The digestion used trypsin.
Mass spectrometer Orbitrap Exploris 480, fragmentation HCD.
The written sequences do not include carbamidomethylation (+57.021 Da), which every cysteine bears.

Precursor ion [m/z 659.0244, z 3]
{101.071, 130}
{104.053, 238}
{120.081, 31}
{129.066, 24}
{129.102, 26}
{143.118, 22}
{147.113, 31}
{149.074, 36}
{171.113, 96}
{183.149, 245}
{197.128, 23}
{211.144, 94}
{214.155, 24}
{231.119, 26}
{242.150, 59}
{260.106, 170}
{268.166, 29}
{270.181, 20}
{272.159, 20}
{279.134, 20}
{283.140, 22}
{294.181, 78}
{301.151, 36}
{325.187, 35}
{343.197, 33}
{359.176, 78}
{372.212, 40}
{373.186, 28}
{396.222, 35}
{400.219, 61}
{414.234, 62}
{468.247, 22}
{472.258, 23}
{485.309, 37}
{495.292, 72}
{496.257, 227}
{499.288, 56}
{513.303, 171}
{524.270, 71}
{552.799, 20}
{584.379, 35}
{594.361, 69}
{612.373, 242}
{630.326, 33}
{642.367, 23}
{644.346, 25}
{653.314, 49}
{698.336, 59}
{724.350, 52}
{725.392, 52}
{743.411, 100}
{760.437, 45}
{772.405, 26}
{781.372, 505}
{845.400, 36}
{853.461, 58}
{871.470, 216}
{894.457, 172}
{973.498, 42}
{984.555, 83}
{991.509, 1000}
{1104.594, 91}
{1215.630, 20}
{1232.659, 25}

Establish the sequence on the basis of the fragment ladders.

With m/z 659.0244 and charge 3+, the precursor has a neutral mass of 1974.051 Da.

y series read C-terminus first; origin at water plus a proton (19.018):
y1 147.113: +128.095 = K
y2 294.181: +147.068 = F
y4 524.270: +230.089 = a gap that fits E + T, or M + V (order open)
y5 653.314: +129.044 = E
y6 724.350: +71.036 = A
y7 781.372: +57.022 = G
y8 894.457: +113.085 = L/I
y9 991.509: +97.052 = P
y10 1104.594: +113.085 = L/I
y11 1232.659: +128.065 = Q
From the last y ion up to MH+: 742.40 = an unassigned stretch

b series read N-terminus first; origin at a proton (1.007):
b2 171.113: +170.106 = a gap that fits A + V, or G + L/I (order open)
b3 242.150: +71.037 = A
b4 343.197: +101.047 = T
b5 414.234: +71.037 = A
b6 513.303: +99.069 = V
b7 612.373: +99.070 = V
b8 743.411: +131.038 = M
b9 871.470: +128.059 = Q
b10 984.555: +113.085 = L/I

Sequence with mass gaps: <170.106>ATAVVMQLPLGAE<230.089>FK. Leu and Ile weigh the same, so both are written L.

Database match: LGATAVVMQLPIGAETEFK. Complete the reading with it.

170.106 Da is LG, whose residues add up to 170.106.
230.089 Da is TE, whose residues add up to 230.090.
Peptide mass: 1974.050 Da (calculated).

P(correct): 99%
Fragment assignments:
immonium Q	101.071
immonium M	104.053
immonium F	120.081
GA internal	129.066
y1-H2O	129.102
a2	143.118
y1	147.113
b2	171.113
LP-CO internal	183.149
LP internal	211.144
a3	214.155
b3	242.150
MQ internal	260.106
PIG internal	268.166
AVV internal	270.181
TAV internal	272.159
y2	294.181
GATA internal	301.151
b4-H2O	325.187
b4	343.197
VMQ internal	359.176
b5-H2O	396.222
b5	414.234
PIGAE internal	468.247
VMQL internal	472.258
a6	485.309
b6-H2O	495.292
y9++	496.257
b6	513.303
y4	524.270
y10++	552.799
a7	584.379
b7-H2O	594.361
b7	612.373
y5	653.314
y6	724.350
b8	743.411
y14-H2O++	772.405
y7	781.372
b9-H2O	853.461
b9	871.470
y8	894.457
y9-H2O	973.498
b10	984.555
y9	991.509
y10	1104.594
y11-NH3	1215.630
y11	1232.659